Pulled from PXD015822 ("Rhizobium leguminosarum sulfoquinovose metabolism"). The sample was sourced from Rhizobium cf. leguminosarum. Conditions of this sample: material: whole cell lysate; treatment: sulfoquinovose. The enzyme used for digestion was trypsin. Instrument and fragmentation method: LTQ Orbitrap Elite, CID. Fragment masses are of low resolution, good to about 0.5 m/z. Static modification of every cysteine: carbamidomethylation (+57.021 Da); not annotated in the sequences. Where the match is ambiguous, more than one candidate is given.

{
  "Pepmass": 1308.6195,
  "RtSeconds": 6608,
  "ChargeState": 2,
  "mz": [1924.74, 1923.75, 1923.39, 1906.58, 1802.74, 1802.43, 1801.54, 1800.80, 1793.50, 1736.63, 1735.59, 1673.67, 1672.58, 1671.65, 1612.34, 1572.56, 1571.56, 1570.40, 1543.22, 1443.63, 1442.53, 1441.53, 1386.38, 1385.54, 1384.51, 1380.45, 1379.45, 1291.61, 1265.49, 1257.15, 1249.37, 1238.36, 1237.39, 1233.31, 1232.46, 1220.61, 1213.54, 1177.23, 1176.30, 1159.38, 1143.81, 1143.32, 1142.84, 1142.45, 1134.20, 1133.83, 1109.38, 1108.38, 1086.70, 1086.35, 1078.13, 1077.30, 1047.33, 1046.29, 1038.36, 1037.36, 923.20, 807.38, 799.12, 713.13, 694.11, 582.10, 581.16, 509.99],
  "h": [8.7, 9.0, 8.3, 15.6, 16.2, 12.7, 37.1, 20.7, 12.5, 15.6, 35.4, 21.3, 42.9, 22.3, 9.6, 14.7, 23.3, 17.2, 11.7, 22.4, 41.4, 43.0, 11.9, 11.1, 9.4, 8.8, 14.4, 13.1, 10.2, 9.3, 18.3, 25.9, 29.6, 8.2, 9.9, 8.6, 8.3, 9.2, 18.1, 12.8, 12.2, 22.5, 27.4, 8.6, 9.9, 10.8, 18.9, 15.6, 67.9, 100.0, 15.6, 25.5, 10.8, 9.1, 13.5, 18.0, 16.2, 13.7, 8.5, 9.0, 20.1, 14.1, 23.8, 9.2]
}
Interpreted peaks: [(509.99, "y4"), (581.16, "y5"), (694.11, "y6"), (807.38, "y7"), (1037.36, "y9"), (1038.36, "y9 iso1"), (1046.29, "b9"), (1086.35, "y19(2+)"), (1108.38, "y10"), (1142.45, "y20(2+)"), (1232.46, "b11"), (1233.31, "b11 iso1"), (1237.39, "y11"), (1238.36, "y11 iso1"), (1379.45, "b12"), (1380.45, "b12 iso1"), (1384.51, "y12"), (1441.53, "y13"), (1442.53, "y13 iso1"), (1671.65, "y15"), (1800.80, "y16")]
Rank 1: AFNLPCIETEGFEADDIIATYAR
Reliability: almost certain
Mass error: +1.2 ppm
Backbone bonds with an ion: 14 of 22
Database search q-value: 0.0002
Order taken from the database: A1-N3, P5-I7, T20-R23